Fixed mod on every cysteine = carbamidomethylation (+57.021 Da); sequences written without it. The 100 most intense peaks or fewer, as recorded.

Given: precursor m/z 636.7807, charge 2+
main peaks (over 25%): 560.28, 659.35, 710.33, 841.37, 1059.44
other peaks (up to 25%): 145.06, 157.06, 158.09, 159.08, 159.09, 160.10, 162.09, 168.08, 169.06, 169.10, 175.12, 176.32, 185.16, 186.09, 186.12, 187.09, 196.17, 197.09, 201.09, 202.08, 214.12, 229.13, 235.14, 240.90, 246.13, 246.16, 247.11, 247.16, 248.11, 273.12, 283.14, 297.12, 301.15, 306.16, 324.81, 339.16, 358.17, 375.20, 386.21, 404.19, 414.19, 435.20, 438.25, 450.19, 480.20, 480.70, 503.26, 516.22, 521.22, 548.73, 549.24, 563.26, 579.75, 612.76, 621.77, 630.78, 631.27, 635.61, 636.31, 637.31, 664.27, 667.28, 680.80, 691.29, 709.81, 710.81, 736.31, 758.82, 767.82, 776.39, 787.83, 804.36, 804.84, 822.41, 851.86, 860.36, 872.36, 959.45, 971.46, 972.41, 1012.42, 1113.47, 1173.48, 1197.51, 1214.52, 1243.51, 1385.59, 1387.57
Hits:
1. VNSMMFQEMR | 0.99
Modified residues: none | Theoretical neutral mass: 1271.5461 Da | Mass error: +0.6 ppm | Share of listed intensity explained: 35% | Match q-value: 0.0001 | Species: Caenorhabditis elegans | Neutral mass: 1271.547 Da
Matched peaks: 175.12: y1; 306.16: y2; 435.20: y3; 563.26: y4; 710.33: y5; 841.37: y6; 972.41: y7; 1059.44: y8; 1173.48: y9; 214.12: b2; 301.15: b3; 158.09: y1-17; 521.22: y8-18^2; 197.09: b2-17; 283.14: b3-18; 186.12: a2

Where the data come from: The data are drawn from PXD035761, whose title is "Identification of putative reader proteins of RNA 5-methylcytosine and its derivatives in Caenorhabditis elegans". This sample is of Caenorhabditis elegans origin. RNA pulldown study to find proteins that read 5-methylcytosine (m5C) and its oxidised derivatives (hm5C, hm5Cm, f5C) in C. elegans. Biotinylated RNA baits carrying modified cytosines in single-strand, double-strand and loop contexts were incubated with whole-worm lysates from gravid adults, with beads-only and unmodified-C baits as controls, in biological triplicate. Recorded for this sample: material: whole worm lysate, RNA bait pulldown; time: gravid adult; medium: NGM plates with E. coli HB101. For digestion, trypsin was used. Analysis was carried out on Q Exactive. Fragment m/z values are singly charged equivalents where a charge could be assigned, and as recorded otherwise.